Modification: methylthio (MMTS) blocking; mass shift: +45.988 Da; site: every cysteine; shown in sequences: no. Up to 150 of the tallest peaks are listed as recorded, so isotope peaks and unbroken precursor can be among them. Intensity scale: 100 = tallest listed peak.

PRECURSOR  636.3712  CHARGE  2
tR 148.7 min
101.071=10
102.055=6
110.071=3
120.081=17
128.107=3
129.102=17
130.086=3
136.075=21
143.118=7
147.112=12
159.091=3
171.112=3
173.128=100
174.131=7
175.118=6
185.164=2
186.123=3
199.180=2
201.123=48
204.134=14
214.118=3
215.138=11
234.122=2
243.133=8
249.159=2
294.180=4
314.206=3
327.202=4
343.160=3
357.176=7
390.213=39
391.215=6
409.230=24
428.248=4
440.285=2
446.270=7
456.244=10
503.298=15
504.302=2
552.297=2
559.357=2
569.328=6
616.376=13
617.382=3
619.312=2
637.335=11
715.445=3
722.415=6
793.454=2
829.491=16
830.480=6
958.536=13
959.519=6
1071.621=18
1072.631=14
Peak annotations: 147.112 y1 +K | 204.134 y2 +G | 390.213 y3 +W | 503.298 y4 +I | 616.376 y5 +L | 715.445 y6 +V | 829.491 y7 +N | 958.536 y8 +E | 1071.621 y9 +L | 201.123 b2 +TV | 314.206 b3 +L | 129.102 y1-H2O | 130.086 y1-NH3 | 186.123 y2-H2O | 173.128 a2 | 214.118 internal NV | 215.138 internal LE-CO | 243.133 internal LE | 327.202 internal NVL | 343.160 internal ENV | 357.176 internal LEN | 440.285 internal NVLI | 456.244 internal VLEN | 102.055 imm E | 159.091 imm W | 174.131 a2 13C | 391.215 y3 13C | 504.302 y4 13C | 617.382 y5 13C | 1072.631 y9 13C
Peptide: TVLENVLIWGK
Reliability: 0.99
Also possible: none close
Mods: none
Theoretical neutral mass: 1270.7285 Da
Precursor error: -0.5 ppm
Matched intensity: 71%
Bond coverage: 9 of 10
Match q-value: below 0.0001
Species: Saccharomyces cerevisiae

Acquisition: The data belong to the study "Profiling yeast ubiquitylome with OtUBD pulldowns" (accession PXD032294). The material is from Saccharomyces cerevisiae. The sample: material: whole cell lysate, affinity pulldown eluate; medium: YPD; time: mid-exponential phase. Proteins were cut into peptides with trypsin. Data were collected on Q Exactive.